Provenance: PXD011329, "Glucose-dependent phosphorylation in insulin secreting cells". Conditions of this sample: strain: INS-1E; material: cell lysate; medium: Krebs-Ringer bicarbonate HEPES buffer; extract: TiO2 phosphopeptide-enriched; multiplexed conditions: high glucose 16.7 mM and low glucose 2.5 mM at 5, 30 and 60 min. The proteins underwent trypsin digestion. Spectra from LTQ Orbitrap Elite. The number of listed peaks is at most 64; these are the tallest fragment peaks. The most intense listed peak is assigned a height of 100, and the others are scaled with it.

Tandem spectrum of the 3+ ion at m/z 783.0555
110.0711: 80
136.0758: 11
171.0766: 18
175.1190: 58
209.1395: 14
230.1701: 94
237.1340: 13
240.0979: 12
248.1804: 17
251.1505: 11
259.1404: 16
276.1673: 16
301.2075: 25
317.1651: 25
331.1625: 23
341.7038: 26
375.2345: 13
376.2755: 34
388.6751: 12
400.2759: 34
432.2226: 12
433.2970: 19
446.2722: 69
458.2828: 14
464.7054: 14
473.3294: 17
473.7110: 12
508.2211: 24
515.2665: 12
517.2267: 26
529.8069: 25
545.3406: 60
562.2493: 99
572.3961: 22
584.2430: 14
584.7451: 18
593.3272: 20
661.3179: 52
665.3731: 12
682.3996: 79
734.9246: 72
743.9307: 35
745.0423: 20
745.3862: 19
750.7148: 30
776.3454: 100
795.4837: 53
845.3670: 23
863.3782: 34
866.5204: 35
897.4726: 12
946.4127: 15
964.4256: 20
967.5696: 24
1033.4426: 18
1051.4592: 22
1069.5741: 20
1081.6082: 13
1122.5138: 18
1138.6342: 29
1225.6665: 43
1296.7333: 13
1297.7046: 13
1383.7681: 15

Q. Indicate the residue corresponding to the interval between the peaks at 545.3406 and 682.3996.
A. The spacing comes out at 137.0590. That corresponds to histidine (H), residue mass 137.0589.

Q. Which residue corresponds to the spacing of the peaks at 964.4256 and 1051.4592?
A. A residue mass of 87.0320, that of serine (S), matches the observed gap of 87.0336.

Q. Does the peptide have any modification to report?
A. Yes. Modification(s): a TMT 6/10/11-plex tag on the N-terminus and carbamidomethylation on C2.

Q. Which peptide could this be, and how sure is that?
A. {"(+229.16)-GC(+57.02)DVDSTSASGNTALHVAVTR": "high"}

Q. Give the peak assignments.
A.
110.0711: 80 imm. H
136.0758: 11 ?
171.0766: 18 ?
175.1190: 58 y1
209.1395: 14 int. HV-CO
230.1701: 94 cleaved tag
237.1340: 13 int. HV
240.0979: 12 ?
248.1804: 17 ?
251.1505: 11 int. LH
259.1404: 16 y2-NH3
276.1673: 16 y2
301.2075: 25 ?
317.1651: 25 ?
331.1625: 23 ?
341.7038: 26 y6²⁺
375.2345: 13 y3
376.2755: 34 ?
388.6751: 12 ?
400.2759: 34 ?
432.2226: 12 ?
433.2970: 19 ?
446.2722: 69 y4
458.2828: 14 ?
464.7054: 14 ?
473.3294: 17 ?
473.7110: 12 ?
508.2211: 24 ?
515.2665: 12 ?
517.2267: 26 ?
529.8069: 25 ?
545.3406: 60 y5
562.2493: 99 b3
572.3961: 22 ?
584.2430: 14 ?
584.7451: 18 ?
593.3272: 20 ?
661.3179: 52 b4
665.3731: 12 y6-NH3
682.3996: 79 y6
734.9246: 72 ?
743.9307: 35 ?
745.0423: 20 ?
745.3862: 19 ?
750.7148: 30 ?
776.3454: 100 b5
795.4837: 53 y7
845.3670: 23 b6-H2O
863.3782: 34 b6
866.5204: 35 y8
897.4726: 12 ?
946.4127: 15 b7-H2O
964.4256: 20 b7
967.5696: 24 y9
1033.4426: 18 b8-H2O
1051.4592: 22 b8
1069.5741: 20 ?
1081.6082: 13 y10
1122.5138: 18 ?
1138.6342: 29 y11
1225.6665: 43 y12
1296.7333: 13 ?
1297.7046: 13 ?
1383.7681: 15 ?

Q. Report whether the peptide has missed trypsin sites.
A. Zero.

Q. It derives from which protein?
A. 85/88 kDa calcium-independent phospholipase A2 (Pla2g6, P97570), residues 307 to 327.

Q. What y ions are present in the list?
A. y1, y2, y3, y4, y5, y6, y7, y8, y9, y10, y11 and y12.

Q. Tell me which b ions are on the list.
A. b3, b4, b5, b6, b7 and b8.